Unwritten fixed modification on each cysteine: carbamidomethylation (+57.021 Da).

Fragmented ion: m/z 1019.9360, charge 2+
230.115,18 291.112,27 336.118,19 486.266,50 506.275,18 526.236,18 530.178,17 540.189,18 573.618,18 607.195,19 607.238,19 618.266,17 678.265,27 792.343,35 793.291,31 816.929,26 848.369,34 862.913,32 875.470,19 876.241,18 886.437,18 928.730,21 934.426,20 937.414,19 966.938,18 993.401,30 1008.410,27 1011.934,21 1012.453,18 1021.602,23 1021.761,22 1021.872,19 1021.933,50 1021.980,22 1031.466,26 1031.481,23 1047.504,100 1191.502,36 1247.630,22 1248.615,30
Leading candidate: SGAMEMAGLCPAACMQTPR
P(correct): 90%
Also possible: none in contention
Modified residues: only the fixed ones
Intensity explained: 20%
Protein's organism: Homo sapiens
Measured neutral mass: 2037.857 Da
Residues the ladder does not order: S1-A7, G8-L9, C14-R19
Fragment ions:
b(7)	678.265
y(6)	792.343
b(9)	848.369
y(8)	934.426
b(10)	1008.410
y(9)	1031.481
y(10)	1191.502

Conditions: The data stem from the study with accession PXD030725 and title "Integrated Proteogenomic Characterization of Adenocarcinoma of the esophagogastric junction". Sampled organism(s): Homo sapiens. Enzyme: trypsin. Tandem mass spectra were obtained on autoflex.